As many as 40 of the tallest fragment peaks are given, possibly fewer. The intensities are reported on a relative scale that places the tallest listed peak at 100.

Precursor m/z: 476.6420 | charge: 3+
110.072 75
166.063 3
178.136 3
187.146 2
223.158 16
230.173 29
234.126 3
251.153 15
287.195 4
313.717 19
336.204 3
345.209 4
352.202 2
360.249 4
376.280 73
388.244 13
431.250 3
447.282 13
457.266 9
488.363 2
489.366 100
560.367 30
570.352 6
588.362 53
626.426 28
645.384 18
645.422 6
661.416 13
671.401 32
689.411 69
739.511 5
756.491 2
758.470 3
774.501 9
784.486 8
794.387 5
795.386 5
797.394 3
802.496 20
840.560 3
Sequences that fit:
1. [+229.1629]-GTSITLHLK[+229.1629] | 0.99
Molecular formula: C59[13C]8H116N14[15N]2O17; Share of listed intensity explained: 91%; Cleavages seen: 7 of 8; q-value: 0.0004; Species: Desulfitobacterium hafniense; Neutral mass: 1426.904 Da
What each peak is:
y(2) 489.366
immonium H 110.072
y(1) 376.280
b(5) 689.411
b(4) 588.362
b(5)-H2O 671.401
a(4) 560.367
intact tag 230.173
y(3) 626.426
b(6) 802.496
y(3)++ 313.717
LH-CO internal 223.158
LH internal 251.153
a(5) 661.416
a(3) 447.282
b(2) 388.244
a(6) 774.501
b(3)-H2O 457.266
b(6)-H2O 784.486
b(4)-H2O 570.352
y(4) 739.511
b(1) 287.195
a(2) 360.249
y(5) 840.560
TLH internal 352.202

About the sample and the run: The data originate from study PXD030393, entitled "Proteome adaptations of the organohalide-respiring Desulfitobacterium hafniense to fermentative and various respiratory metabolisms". The sample comes from Desulfitobacterium hafniense DCB-2. The peptides come from proteins digested with trypsin. Spectra were recorded on Orbitrap Fusion Lumos using HCD fragmentation.